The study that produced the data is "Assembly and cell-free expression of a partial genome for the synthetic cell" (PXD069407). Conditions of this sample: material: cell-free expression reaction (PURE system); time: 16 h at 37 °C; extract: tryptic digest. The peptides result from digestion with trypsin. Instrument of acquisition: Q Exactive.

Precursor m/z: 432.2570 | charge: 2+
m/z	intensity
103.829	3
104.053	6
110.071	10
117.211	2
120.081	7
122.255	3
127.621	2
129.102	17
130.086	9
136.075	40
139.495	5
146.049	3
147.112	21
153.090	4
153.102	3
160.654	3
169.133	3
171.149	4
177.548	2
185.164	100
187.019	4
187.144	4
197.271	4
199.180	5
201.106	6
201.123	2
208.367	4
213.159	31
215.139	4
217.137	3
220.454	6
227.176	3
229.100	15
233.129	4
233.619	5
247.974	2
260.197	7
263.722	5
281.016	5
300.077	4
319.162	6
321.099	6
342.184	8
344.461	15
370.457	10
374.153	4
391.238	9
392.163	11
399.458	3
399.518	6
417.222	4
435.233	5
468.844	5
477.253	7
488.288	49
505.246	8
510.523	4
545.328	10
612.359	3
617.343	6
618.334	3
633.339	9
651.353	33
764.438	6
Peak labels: 104.053 -> immonium M | 129.102 -> y1-18 | 130.086 -> y1-17 | 136.075 -> immonium Y | 147.112 -> y1 | 185.164 -> a2 | 201.106 -> int PM-28 | 213.159 -> b2 | 229.100 -> int PM | 260.197 -> y2 | 342.184 -> int PML | 391.238 -> y3 | 392.163 -> int YPM | 488.288 -> y4 | 505.246 -> int LYPM | 651.353 -> y5 | 764.438 -> y6
Best match: VLYPMLK, 99%
Formula: C42H70N8O9S; Monoisotopic mass: 862.4986 Da; Precursor error: +0.9 ppm; Intensity explained: 62%; Bonds covered: 6 of 6; Measured neutral mass: 862.499 Da